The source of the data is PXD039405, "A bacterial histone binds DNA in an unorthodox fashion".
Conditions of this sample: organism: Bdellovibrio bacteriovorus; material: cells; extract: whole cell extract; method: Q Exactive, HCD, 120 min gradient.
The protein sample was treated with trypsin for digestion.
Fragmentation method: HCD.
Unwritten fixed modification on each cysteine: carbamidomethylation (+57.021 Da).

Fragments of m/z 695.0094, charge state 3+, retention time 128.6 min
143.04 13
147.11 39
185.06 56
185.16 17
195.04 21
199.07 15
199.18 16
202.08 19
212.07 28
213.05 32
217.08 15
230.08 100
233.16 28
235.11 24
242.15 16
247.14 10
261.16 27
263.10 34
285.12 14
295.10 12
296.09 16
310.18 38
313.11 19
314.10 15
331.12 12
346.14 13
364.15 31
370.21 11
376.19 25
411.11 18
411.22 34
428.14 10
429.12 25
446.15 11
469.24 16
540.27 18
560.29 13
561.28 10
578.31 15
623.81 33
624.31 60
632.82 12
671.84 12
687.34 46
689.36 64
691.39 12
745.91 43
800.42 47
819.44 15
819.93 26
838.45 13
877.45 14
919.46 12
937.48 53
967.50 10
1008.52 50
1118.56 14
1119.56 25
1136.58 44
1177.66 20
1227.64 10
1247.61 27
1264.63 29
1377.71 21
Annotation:
| m/z | ion |
|---|---|
| 147.11 | y1 |
| 310.18 | y2 |
| 411.22 | y3 |
| 540.27 | y4 |
| 687.34 | y5 |
| 800.42 | y6 |
| 937.48 | y7 |
| 469.24 | y7^2 |
| 1008.52 | y8 |
| 1136.58 | y9 |
| 1264.63 | y10 |
| 632.82 | y10^2 |
| 1377.71 | y11 |
| 689.36 | y11^2 |
| 745.91 | y12^2 |
| 819.44 | y13^2 |
| 230.08 | b2 |
| 331.12 | b3 |
| 446.15 | b4 |
| 919.46 | y7-H2O |
| 1118.56 | y9-H2O |
| 1119.56 | y9-NH3 |
| 560.29 | y9-NH3^2 |
| 1247.61 | y10-NH3 |
| 623.81 | y10-H2O^2 |
| 624.31 | y10-NH3^2 |
| 212.07 | b2-H2O |
| 213.05 | b2-NH3 |
| 313.11 | b3-H2O |
| 314.10 | b3-NH3 |
| 428.14 | b4-H2O |
| 429.12 | b4-NH3 |
| 202.08 | a2 |
| 199.07 | int TD-H2O |
| 217.08 | int TD |
| 233.16 | int FL-CO |
| 235.11 | int DF-CO |
| 242.15 | int LQ |
| 261.16 | int FL |
| 263.10 | int DF |
| 346.14 | int TDF-H2O |
| 364.15 | int TDF |
| 370.21 | int LQQ |
| 376.19 | int DFL |
| 819.93 | y13^2 M+1 |
Proposed peptide: DNTDFLLQQAHLFETYK
Confidence: 99%
Modifications: none
Molecular formula: C95H139N23O30
Cleavages seen: 15 of 16
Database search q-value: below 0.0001
Protein match: Adventurous gliding motility protein U (B9G79_11430, A0A1Z3N9J3)
Location: 1173-1189
Order taken from the database: D1-N2